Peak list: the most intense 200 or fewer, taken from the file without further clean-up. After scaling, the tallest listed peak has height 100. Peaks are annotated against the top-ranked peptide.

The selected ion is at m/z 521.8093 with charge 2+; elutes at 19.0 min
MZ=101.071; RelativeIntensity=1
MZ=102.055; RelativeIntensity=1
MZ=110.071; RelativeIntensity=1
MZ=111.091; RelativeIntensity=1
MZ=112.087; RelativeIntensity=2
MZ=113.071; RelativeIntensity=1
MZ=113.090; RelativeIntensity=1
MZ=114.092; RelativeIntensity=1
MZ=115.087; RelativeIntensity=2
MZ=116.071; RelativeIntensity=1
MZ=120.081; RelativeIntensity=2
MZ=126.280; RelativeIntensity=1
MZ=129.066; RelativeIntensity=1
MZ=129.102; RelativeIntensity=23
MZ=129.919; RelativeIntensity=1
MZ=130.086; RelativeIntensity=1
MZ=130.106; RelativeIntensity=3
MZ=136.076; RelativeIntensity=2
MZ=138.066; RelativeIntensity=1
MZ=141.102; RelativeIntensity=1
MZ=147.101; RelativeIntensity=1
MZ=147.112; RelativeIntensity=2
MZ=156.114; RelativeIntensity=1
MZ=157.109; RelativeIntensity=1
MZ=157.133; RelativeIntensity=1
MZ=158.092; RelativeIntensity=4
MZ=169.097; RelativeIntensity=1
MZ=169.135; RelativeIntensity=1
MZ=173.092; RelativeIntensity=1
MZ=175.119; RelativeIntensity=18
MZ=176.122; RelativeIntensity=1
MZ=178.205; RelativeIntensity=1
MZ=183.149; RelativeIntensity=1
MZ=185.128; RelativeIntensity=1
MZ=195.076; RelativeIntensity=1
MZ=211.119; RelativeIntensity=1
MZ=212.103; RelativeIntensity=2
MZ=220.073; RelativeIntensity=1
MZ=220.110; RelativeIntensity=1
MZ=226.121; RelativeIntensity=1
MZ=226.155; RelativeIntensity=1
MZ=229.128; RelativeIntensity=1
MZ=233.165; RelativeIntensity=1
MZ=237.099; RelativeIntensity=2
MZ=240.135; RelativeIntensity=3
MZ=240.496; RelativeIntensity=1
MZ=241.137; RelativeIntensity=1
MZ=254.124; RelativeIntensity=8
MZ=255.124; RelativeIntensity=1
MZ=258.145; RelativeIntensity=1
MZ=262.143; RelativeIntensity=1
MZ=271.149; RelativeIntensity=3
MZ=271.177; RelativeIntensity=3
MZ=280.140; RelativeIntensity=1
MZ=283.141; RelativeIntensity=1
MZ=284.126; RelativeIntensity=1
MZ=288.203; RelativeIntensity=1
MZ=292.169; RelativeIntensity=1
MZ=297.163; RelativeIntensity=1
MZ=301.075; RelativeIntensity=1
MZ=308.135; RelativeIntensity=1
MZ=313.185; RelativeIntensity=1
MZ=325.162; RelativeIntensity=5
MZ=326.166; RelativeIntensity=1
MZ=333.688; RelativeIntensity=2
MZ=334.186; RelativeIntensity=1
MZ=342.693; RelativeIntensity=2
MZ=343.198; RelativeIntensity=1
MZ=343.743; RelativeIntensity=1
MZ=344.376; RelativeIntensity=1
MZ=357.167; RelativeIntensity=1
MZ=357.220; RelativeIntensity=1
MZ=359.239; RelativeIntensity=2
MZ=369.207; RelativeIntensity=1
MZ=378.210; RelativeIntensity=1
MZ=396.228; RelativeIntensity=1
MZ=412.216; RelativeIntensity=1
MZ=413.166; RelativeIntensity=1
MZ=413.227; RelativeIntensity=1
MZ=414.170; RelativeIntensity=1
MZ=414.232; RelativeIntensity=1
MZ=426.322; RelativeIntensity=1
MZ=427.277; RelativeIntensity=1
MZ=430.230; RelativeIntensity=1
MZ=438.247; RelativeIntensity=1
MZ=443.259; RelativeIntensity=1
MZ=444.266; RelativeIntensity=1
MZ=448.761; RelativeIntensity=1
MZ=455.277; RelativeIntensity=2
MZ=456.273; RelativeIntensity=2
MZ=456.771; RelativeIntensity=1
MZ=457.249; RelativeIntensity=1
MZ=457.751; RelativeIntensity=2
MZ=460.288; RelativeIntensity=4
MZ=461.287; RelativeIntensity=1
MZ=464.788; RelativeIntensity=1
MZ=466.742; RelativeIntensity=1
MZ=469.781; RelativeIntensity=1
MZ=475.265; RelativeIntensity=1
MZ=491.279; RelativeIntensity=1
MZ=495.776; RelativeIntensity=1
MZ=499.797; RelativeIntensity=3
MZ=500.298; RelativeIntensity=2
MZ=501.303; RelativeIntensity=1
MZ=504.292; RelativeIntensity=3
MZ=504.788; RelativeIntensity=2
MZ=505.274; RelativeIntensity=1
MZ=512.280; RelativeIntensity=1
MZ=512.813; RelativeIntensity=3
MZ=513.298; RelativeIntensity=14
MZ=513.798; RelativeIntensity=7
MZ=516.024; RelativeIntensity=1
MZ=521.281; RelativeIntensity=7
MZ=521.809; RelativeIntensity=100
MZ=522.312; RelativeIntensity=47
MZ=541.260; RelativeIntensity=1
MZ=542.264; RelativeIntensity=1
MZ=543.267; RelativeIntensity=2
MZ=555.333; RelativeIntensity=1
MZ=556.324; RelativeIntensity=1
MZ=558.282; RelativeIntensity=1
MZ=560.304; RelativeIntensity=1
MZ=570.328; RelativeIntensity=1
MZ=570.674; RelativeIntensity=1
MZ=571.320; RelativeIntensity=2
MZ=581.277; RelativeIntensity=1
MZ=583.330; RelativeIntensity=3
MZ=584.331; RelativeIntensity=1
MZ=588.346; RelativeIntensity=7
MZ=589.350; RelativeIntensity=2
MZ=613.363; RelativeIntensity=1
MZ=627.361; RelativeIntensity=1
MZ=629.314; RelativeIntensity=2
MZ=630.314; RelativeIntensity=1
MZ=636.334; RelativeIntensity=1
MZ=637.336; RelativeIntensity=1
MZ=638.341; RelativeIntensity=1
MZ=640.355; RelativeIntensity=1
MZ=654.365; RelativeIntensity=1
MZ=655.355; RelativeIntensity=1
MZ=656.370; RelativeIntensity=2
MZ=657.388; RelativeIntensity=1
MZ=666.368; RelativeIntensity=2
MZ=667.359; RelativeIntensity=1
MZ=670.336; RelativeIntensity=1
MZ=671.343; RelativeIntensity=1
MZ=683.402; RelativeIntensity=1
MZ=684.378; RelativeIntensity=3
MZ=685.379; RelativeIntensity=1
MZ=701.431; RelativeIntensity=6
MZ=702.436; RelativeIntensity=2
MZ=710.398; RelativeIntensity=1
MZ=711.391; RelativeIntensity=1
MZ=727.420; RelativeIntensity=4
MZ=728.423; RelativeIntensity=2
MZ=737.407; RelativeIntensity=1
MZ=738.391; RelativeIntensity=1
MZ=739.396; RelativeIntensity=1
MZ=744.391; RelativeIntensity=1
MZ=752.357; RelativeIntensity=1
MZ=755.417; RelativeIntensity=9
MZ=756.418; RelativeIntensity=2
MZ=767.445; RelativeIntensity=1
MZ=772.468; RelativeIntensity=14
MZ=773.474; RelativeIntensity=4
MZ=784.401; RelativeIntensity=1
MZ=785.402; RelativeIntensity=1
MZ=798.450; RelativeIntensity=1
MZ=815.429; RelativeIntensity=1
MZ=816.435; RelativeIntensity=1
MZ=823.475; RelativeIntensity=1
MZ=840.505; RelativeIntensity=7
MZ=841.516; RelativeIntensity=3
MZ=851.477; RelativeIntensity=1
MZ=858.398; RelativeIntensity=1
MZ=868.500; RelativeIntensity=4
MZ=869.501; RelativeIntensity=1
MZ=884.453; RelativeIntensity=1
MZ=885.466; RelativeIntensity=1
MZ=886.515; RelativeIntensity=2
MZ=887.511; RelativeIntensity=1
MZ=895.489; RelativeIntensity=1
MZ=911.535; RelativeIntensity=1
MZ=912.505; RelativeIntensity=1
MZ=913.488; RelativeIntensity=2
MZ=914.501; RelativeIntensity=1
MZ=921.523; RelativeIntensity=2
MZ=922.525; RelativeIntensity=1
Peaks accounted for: Q immonium = 101.07; R-NH3 immonium = 112.09; R-NH3 immonium+i = 113.09; y1-H2O = 157.11; internal AI-CO = 157.13; y1-NH3 = 158.09; internal TA = 173.09; y1 = 175.12; y1+i = 176.12; internal AI = 185.13; b2-NH3 = 254.12; b2 = 271.15; y2-NH3 = 271.18; y2 = 288.20; b5^2 = 292.17; internal AIQ = 313.19; b3-NH3 = 325.16; b3-NH3+i = 326.17; b6-H2O^2 = 333.69; b6-H2O^2+i = 334.19; b6^2 = 342.69; internal IQT = 343.20; y3 = 359.24; b7-H2O^2 = 369.21; b7^2 = 378.21; internal AIQT = 414.23; a4 = 427.28; b4-NH3 = 438.25; y4-NH3 = 443.26; y4-NH3+i = 444.27; b4 = 455.28; y8-NH3^2 = 456.27; y8-NH3^2+i = 456.77; y4 = 460.29; y4+i = 461.29; y8^2 = 464.79; prec-NH3^2 = 513.30; prec-NH3^2+i = 513.80; prec^2 = 521.81; prec^2+i = 522.31; a5 = 555.33; y5-NH3 = 571.32; b5 = 583.33; b5+i = 584.33; y5 = 588.35; y5+i = 589.35; b6-H2O = 666.37; b6-NH3 = 667.36; b6 = 684.38; b6+i = 685.38; y6 = 701.43; y6+i = 702.44; a7 = 727.42; a7+i = 728.42; b7-H2O = 737.41; b7-NH3 = 738.39; b7-NH3+i = 739.40; b7 = 755.42; b7+i = 756.42; y7 = 772.47; y7+i = 773.47; a8 = 840.51; a8+i = 841.52; b8-NH3 = 851.48; b8 = 868.50; b8+i = 869.50; y8-NH3 = 911.54
Candidates: {"NRAIQTALR": 0.99}
Calculated monoisotopic mass: 1041.6043 Da; Mass error: -0.3 ppm; Bonds covered: 8 of 8; Order taken from the database: none

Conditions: Experimental condition: run type: standard. Fragmentation by HCD. The peptides are synthetic standards.